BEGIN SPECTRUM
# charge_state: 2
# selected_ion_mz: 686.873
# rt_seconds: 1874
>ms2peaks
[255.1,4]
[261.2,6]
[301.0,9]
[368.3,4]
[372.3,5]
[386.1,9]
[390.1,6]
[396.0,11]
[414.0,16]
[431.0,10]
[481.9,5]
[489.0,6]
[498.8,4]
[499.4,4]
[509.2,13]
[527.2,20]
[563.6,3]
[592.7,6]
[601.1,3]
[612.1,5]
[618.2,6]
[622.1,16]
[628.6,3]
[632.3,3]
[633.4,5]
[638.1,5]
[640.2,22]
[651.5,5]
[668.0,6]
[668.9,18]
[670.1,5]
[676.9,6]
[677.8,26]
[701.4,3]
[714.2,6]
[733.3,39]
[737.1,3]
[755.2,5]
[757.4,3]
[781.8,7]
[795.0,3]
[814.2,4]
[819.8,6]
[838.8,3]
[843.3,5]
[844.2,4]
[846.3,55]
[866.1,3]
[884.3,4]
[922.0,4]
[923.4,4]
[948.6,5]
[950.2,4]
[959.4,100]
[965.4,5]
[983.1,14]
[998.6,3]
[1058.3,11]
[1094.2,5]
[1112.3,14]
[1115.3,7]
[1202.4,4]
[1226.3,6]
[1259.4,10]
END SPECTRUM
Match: IGSGVLIDEVENK (near certain, 99%)
PTMs: none
Molecular formula: C59H101N15O22
Theoretical neutral mass: 1371.7246 Da
Intensity explained: 69%
Bonds covered: 12 of 12
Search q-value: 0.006
Taxon: Trichococcus patagoniensis
Precursor neutral mass: 1371.731 Da
Matched peaks:
mz,ion
390.1,y3
489.0,y4
618.2,y5
733.3,y6
846.3,y7
959.4,y8
1058.3,y9
1115.3,y10
1202.4,y11
1259.4,y12
414.0,b5
527.2,b6
640.2,b7
755.2,b8
884.3,b9
983.1,b10
1112.3,b11
1226.3,b12
601.1,y5-NH3
396.0,b5-H2O
509.2,b6-H2O
622.1,b7-H2O
737.1,b8-H2O
965.4,b10-H2O
386.1,a5
677.8,precursor-H2O++

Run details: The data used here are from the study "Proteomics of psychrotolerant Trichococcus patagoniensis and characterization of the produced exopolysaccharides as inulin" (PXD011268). The sample is from Trichococcus patagoniensis. Digestion protease: trypsin. How were the spectra acquired? On LTQ Orbitrap, using CID. Fragment tolerance: 0.5 m/z.